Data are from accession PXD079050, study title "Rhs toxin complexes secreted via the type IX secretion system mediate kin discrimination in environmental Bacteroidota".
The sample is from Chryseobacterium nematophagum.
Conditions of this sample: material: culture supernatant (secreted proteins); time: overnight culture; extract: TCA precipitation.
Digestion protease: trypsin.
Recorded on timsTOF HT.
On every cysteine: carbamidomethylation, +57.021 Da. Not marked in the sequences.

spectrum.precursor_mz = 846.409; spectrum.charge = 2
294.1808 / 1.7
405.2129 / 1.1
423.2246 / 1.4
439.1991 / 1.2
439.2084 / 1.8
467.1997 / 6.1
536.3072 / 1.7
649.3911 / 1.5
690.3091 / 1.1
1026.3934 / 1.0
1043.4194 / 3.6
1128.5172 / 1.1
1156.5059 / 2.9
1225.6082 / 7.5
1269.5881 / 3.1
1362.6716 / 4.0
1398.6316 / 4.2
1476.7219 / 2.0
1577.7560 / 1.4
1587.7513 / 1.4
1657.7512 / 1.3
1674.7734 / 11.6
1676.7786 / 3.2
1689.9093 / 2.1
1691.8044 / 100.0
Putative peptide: NTNHPSYNDIIEFK
Assignment confidence: high, 99%
Theoretical neutral mass: 1690.7951 Da
Explained intensity: 87%
Bonds covered: 8 of 13
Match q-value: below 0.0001
Measured neutral mass: 1690.803 Da
Assigned peaks: precursor = 1691.8044, y10 = 1225.6082, b4 = 467.1997, b12 = 1398.6316, y11 = 1362.6716, b9 = 1043.4194, b11 = 1269.5881, b10 = 1156.5059, y12 = 1476.7219, a4 = 439.2084, y2 = 294.1808, y4 = 536.3072, y5 = 649.3911, y13 = 1577.7560, y3 = 423.2246, int. PSYNDI = 690.3091, y3-H2O = 405.2129, b9-NH3 = 1026.3934